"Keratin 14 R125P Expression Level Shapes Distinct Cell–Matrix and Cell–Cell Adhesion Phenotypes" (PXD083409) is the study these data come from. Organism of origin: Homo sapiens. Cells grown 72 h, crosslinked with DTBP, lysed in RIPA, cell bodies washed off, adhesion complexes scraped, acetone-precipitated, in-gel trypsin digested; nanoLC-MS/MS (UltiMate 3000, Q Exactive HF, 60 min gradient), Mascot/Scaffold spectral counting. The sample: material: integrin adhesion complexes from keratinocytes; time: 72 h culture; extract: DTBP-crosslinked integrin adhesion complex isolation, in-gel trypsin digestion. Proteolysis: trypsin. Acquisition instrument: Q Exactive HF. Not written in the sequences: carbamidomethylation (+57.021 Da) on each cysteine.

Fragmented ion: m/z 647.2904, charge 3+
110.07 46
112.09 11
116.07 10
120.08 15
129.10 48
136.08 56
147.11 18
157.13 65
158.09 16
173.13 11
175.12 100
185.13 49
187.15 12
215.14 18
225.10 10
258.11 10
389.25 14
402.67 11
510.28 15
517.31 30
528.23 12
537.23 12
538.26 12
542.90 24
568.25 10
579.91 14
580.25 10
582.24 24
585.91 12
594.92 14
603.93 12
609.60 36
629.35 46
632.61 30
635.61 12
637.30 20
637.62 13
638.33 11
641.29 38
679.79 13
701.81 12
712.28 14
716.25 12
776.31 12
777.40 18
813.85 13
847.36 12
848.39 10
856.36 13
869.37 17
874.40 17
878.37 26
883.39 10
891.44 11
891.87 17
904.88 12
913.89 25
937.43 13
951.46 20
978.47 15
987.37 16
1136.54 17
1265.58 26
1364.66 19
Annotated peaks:
175.12 y1
389.25 y3
517.31 y4
777.40 y6
891.44 y7
978.47 y8
1136.54 y10
701.81 y12^2
813.85 y14^2
542.90 y14^3
878.37 y15^2
585.91 y15^3
913.89 y16^2
609.60 y16^3
185.13 b2
538.26 b5
402.67 b7^2
582.24 b11^2
712.28 b13^2
776.31 b14^2
883.39 b16^2
158.09 y1-17
874.40 y7-17
869.37 y15-18^2
904.88 y16-18^2
157.13 a2
641.29 p-18^3
187.15 LT-28 internal
215.14 LT internal
225.10 SH internal
258.11 EQ internal
110.07 immonium H
112.09 immonium R-17
Proposed peptide: LAESHVESASNMEQLTR with a calcium ion in place of two protons (+37.947 Da) (unlocalised)
How sure: 90%
Not ruled out: none close
Protein: Laminin subunit gamma-2 (LAMC2, Q13753) | Protein's organism: Homo sapiens